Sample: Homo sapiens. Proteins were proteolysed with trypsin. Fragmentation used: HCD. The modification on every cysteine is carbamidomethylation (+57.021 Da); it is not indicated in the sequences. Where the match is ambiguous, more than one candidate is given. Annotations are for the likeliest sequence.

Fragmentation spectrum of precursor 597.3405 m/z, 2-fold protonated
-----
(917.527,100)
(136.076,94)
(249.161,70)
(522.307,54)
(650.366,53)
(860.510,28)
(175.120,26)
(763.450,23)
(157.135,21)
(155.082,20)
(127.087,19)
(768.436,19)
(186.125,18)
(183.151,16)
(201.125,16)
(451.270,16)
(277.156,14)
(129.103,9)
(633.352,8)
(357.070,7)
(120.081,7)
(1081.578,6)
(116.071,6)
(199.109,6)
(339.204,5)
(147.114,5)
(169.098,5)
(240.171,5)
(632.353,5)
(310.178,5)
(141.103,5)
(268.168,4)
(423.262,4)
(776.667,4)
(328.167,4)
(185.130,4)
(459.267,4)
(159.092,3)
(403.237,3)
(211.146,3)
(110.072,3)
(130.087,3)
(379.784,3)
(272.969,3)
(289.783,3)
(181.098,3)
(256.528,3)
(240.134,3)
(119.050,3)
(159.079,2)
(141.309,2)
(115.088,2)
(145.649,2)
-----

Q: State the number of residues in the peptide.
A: Residue count: 10.

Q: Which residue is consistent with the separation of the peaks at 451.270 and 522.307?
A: Spacing 71.037 -> alanine (A), residue mass 71.037.

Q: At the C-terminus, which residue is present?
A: Arginine, R.

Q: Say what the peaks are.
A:
ion	m/z
y(1) +R	175.120
y(3) +YL	451.270
y(4) +A	522.307
y(5) +Q	650.366
y(6) +L	763.450
y(7) +P	860.510
y(8) +G	917.527
y(8)++	459.267
b(2) +LY	277.156
a(2)	249.161
int(GP-CO)	127.087
int(GP)	155.082
int(PL-CO)	183.151
int(PL)	211.146
int(GPL)	268.168
int(PLQ)	339.204
immonium Y	136.076

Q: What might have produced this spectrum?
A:
* LYGPLQAYLR, probability 99%

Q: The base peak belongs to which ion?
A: m/z 917.527 corresponds to y(8), i.e. the last 8 residues (GPLQAYLR), charge 1+.

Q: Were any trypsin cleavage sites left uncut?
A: There are none.

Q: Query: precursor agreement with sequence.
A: Referenced to the computed m/z of 597.3375, the error is +5.0 ppm.

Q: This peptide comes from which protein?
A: Putative EP400-like protein (EP400P1, Q6ZTU2), residues 399 to 408.